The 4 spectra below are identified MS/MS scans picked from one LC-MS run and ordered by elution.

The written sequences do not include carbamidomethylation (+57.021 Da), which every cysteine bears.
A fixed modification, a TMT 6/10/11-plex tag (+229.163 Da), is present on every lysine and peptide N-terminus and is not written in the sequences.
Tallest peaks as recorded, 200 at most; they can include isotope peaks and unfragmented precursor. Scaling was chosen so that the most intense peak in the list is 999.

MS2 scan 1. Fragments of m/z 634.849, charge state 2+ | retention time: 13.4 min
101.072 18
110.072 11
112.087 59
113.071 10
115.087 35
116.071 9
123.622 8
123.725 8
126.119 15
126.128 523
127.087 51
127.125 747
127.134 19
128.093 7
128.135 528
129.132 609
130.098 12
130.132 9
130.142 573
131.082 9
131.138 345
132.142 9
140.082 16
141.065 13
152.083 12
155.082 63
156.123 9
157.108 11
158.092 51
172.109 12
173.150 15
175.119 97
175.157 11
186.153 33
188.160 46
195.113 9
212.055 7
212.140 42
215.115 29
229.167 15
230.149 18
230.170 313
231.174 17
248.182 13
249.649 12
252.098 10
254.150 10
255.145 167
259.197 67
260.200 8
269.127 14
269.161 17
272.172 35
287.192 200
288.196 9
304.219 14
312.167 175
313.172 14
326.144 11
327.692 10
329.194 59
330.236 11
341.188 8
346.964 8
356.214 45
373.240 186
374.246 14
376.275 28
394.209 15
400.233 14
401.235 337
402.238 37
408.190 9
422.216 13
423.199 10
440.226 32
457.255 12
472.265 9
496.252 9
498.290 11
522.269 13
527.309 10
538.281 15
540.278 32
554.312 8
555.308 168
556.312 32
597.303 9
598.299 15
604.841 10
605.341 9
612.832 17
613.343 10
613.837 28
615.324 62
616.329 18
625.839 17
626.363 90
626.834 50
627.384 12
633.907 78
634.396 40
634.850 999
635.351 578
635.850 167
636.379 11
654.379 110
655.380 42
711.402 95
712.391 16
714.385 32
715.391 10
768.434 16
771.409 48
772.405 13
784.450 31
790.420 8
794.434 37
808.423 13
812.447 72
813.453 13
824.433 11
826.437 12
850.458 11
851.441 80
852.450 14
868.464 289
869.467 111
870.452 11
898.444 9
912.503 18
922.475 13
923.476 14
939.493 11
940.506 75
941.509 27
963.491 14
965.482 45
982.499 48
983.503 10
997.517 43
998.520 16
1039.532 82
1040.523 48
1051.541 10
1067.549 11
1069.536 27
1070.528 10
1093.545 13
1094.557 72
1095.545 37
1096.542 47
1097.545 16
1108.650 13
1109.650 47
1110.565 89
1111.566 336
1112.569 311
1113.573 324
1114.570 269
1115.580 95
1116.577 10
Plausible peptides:
1. GNPGVGTQGPR (prob. 99%)
Calculated monoisotopic mass: 1267.6836 Da | Matched intensity: 74% | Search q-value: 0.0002
Annotation:
y1 175.12
y2 272.17
y3 329.19
y4 457.26
y6 615.32
y7 714.39
y8 771.41
y9 868.46
y10 982.50
b1 287.19
b2 401.24
b3 498.29
b4 555.31
b5 654.38
b6 711.40
b7 812.45
b8 940.51
b9 997.52
y1-H2O 157.11
y1-NH3 158.09
y2-NH3 255.15
y3-NH3 312.17
y4-NH3 440.23
y6-H2O 597.30
y6-NH3 598.30
y9-H2O 850.46
y9-NH3 851.44
y10-NH3 965.48
b4-NH3 538.28
b7-H2O 794.43
b8-NH3 923.48
a1 259.20
a2 373.24
a7 784.45
precursor-H2O^2 625.84
precursor^2 634.85
internal-PG-CO 127.09
internal-PG 155.08
internal-PGV 254.15
internal-NPG 269.13
internal-PGVGTQ 540.28
Q immonium 101.07
R-NH3 immonium 112.09
cleaved tag 230.17
tag reporter 126.12
tag reporter 126.13
tag reporter 127.13
tag reporter 127.13
tag reporter 128.14
tag reporter 129.13
tag reporter 130.13
tag reporter 130.14
tag reporter 131.14
tag reporter+i 132.14
cleaved tag+i 231.17
a1+i 260.20
b1+i 288.20
y3-NH3+i 313.17
a2+i 374.25
b2+i 402.24
b4+i 556.31
y6+i 616.33
precursor^2+i 635.35
precursor^2+2i 635.85
b5+i 655.38
y7+i 715.39
b7+i 813.45
y9-NH3+i 852.45
y9+i 869.47
b8+i 941.51
y10+i 983.50
b9+i 998.52

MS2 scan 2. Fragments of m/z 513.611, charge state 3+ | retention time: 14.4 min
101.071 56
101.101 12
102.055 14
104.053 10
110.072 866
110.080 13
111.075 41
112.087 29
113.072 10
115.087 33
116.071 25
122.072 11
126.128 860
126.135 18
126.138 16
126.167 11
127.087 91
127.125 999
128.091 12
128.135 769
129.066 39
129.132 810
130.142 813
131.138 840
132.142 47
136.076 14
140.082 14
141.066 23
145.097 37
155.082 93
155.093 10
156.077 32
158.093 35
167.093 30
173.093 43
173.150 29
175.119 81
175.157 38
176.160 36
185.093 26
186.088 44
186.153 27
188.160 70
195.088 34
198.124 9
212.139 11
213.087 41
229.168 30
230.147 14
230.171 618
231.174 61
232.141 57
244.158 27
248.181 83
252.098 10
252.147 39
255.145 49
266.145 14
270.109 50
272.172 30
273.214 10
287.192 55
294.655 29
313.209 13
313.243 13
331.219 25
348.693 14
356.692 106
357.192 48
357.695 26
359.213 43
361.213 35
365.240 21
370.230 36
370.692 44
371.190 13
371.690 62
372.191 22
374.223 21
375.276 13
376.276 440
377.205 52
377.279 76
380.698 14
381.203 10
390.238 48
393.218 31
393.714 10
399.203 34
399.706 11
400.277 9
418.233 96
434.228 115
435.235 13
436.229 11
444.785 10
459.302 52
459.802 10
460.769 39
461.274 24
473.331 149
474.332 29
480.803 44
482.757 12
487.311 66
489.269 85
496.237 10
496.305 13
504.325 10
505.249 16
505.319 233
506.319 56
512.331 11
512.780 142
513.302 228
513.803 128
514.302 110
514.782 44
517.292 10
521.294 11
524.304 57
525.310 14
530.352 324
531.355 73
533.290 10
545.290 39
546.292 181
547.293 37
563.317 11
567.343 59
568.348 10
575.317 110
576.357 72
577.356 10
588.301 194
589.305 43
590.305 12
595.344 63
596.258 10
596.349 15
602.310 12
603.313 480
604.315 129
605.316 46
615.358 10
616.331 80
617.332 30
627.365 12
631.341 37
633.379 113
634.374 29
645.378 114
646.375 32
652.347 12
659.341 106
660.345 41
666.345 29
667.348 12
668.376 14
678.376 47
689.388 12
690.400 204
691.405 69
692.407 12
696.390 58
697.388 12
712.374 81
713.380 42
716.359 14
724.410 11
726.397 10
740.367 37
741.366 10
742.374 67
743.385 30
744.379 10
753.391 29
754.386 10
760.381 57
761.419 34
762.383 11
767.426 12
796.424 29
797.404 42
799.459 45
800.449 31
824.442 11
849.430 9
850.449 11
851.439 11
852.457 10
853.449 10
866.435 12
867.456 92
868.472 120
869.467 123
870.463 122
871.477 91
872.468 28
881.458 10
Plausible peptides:
1. GMAGGHGPDGPK (prob. 99%)
Calculated monoisotopic mass: 1537.8077 Da | Matched intensity: 61% | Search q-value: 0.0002
Annotation:
y1 376.28
y2 473.33
y3 530.35
y4 645.38
y6 799.46
b1 287.19
b2 418.23
b3 489.27
b4 546.29
b5 603.31
b6 740.37
b6^2 370.69
b7 797.40
b7^2 399.20
b9^2 505.25
y4-H2O 627.37
y5-H2O 724.41
b9-H2O^2 496.24
a2 390.24
a5 575.32
a6 712.37
internal-AGG 186.09
internal-GPD 270.11
M immonium 104.05
H immonium 110.07
cleaved tag 230.17
tag reporter 126.13
tag reporter 126.14
tag reporter 127.13
tag reporter 128.14
tag reporter 129.13
tag reporter 130.14
tag reporter 131.14
H immonium+i 111.08
tag reporter+i 132.14
cleaved tag+i 231.17
b6^2+i 371.19
y1+i 377.28
b7^2+i 399.71
y2+i 474.33
y3+i 531.36
b4+i 547.29
b5+i 604.32
b5+2i 605.32
a6+i 713.38
b6+i 741.37

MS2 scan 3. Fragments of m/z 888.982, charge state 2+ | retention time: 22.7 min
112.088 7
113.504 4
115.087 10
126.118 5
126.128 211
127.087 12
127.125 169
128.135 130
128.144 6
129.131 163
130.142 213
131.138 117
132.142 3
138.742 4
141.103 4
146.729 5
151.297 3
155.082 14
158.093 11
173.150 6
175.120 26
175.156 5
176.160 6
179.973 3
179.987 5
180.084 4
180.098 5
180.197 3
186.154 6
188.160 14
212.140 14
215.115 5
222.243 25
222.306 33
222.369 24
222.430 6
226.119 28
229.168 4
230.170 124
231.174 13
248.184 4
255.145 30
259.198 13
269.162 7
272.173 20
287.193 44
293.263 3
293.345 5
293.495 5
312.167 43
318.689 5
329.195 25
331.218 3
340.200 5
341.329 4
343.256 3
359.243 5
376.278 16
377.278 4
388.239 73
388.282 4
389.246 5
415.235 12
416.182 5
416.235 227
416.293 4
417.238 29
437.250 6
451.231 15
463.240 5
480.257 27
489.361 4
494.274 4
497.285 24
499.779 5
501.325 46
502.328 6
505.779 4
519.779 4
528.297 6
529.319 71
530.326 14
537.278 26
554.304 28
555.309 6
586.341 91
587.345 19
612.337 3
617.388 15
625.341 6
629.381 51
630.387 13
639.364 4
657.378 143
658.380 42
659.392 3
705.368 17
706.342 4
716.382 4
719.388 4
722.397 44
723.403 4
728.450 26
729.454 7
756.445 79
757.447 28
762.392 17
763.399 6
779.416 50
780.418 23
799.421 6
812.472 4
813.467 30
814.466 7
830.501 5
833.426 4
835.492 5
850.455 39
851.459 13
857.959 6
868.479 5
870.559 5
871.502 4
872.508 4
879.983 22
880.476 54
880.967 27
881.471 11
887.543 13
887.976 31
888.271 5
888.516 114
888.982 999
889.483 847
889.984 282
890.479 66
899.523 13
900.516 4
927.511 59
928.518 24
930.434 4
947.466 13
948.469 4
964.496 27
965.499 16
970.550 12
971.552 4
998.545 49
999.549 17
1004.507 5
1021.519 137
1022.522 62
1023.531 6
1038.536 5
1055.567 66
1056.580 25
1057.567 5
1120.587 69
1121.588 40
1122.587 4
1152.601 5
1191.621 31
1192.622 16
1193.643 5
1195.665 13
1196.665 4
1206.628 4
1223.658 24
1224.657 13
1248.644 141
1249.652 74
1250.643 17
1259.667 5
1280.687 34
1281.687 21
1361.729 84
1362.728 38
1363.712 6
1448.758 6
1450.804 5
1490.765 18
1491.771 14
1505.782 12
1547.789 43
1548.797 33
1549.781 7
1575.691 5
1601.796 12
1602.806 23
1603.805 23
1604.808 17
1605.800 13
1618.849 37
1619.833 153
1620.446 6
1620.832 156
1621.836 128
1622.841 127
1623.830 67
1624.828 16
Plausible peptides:
1. GEIGAVGNAGPAGPAGPR (prob. 99%)
Calculated monoisotopic mass: 1775.9481 Da | Matched intensity: 80% | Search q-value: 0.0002
Annotation:
y1 175.12
y2 272.17
y3 329.20
y5 497.29
y6 554.30
y7 625.34
y8 722.40
y9 779.42
y10 850.46
y11 964.50
y12 1021.52
y13 1120.59
y14 1191.62
y15 1248.64
y16 1361.73
y17 1490.77
b1 287.19
b2 416.24
b3 529.32
b4 586.34
b5 657.38
b6 756.45
b7 813.47
b8 927.51
b9 998.55
b10 1055.57
b12 1223.66
b13 1280.69
b15 1448.76
b16 1505.78
y1-NH3 158.09
y2-NH3 255.15
y3-NH3 312.17
y5-NH3 480.26
y6-NH3 537.28
y8-NH3 705.37
y9-NH3 762.39
y10-NH3 833.43
y11-NH3 947.47
b5-H2O 639.36
b10-NH3 1038.54
b12-NH3 1206.63
a1 259.20
a2 388.24
a3 501.33
a5 629.38
a6 728.45
a9 970.55
a12 1195.67
precursor-H2O^2 879.98
precursor-NH3^2 880.48
precursor^2 888.98
internal-GP-CO 127.09
internal-GP 155.08
internal-AGP 226.12
internal-PAGPAG 451.23
R-NH3 immonium 112.09
cleaved tag 230.17
tag reporter 126.12
tag reporter 126.13
tag reporter 127.13
tag reporter 128.14
tag reporter 129.13
tag reporter 130.14
tag reporter 131.14
tag reporter+i 132.14
cleaved tag+i 231.17
a2+i 389.25
b2+i 417.24
a3+i 502.33
b3+i 530.33
y6+i 555.31
b4+i 587.35
a5+i 630.39
b5+i 658.38
y8+i 723.40
a6+i 729.45
b6+i 757.45
y9-NH3+i 763.40
y9+i 780.42
b7+i 814.47
y10+i 851.46
precursor^2+i 889.48
precursor^2+2i 889.98
precursor^2+3i 890.48
b8+i 928.52
y11-NH3+i 948.47
y11+i 965.50
a9+i 971.55
b9+i 999.55
y12+i 1022.52
y12+2i 1023.53
b10+i 1056.58
y13+i 1121.59
y13+2i 1122.59
y14+i 1192.62
a12+i 1196.67
b12+i 1224.66
y15+i 1249.65
b13+i 1281.69
y16+i 1362.73
y17+i 1491.77

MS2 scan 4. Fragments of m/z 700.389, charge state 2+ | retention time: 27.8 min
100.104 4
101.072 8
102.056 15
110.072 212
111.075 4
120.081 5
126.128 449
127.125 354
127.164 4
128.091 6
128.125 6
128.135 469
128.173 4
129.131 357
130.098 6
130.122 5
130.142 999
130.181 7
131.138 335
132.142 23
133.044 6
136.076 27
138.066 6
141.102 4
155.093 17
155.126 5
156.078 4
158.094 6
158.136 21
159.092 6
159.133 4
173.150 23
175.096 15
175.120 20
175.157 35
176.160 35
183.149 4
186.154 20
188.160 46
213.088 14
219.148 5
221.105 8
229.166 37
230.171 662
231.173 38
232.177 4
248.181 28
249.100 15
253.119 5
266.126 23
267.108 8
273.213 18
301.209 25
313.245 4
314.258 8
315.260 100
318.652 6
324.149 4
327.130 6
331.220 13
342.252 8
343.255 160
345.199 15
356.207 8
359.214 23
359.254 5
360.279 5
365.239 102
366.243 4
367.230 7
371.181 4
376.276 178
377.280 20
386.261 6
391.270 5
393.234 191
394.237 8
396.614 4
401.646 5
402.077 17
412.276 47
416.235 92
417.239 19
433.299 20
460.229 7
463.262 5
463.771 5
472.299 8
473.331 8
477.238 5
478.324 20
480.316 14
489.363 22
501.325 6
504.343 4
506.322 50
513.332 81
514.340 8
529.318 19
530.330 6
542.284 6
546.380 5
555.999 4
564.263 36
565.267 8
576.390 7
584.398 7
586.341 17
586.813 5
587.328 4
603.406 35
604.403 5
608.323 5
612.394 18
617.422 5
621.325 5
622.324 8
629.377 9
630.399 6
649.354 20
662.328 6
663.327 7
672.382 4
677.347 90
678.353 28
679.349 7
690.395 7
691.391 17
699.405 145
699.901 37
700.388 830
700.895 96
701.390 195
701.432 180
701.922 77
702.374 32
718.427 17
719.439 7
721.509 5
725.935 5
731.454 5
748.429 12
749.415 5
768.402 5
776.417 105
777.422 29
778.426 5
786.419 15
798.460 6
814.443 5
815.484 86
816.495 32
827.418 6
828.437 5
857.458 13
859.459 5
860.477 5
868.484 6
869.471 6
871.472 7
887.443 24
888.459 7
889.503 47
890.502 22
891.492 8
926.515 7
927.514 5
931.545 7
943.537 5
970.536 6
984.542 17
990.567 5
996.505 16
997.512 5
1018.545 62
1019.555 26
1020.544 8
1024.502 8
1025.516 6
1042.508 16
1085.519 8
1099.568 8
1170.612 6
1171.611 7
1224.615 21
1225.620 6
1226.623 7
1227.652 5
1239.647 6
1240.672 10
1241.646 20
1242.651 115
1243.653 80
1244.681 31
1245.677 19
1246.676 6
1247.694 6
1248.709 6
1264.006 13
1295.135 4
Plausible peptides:
1. ADLGDWHK (prob. 99%)
Calculated monoisotopic mass: 1398.7661 Da | Matched intensity: 61% | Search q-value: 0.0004
Annotation:
y1 376.28
y2 513.33
y4 814.44
y5 871.47
y6 984.54
y7 1099.57
b1 301.21
b2 416.24
b3 529.32
b4 586.34
b6 887.44
b7 1024.50
y1-NH3 359.25
a1 273.21
a3 501.33
a7 996.51
precursor-H2O^2 691.39
precursor^2 700.39
H immonium 110.07
W immonium 159.09
cleaved tag 230.17
tag reporter 126.13
tag reporter 127.13
tag reporter 128.13
tag reporter 128.14
tag reporter 129.13
tag reporter 130.14
tag reporter 131.14
H immonium+i 111.08
tag reporter+i 132.14
cleaved tag+i 231.17
cleaved tag+2i 232.18
y1+i 377.28
b2+i 417.24
y2+i 514.34
precursor^2+i 700.90
a7+i 997.51

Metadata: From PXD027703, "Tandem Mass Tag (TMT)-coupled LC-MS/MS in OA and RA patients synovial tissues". Taxon: Homo sapiens. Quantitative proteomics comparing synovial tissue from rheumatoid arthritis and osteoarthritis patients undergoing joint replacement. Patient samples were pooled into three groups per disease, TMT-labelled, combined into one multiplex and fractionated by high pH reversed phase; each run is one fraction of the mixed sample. Sample details: run type: fraction series; material: synovial tissue; mixed groups: rheumatoid arthritis pools and osteoarthritis pools; extract: high pH reversed-phase peptide fraction. Proteolysis was carried out with trypsin. Spectra from Q Exactive, fragmentation method HCD.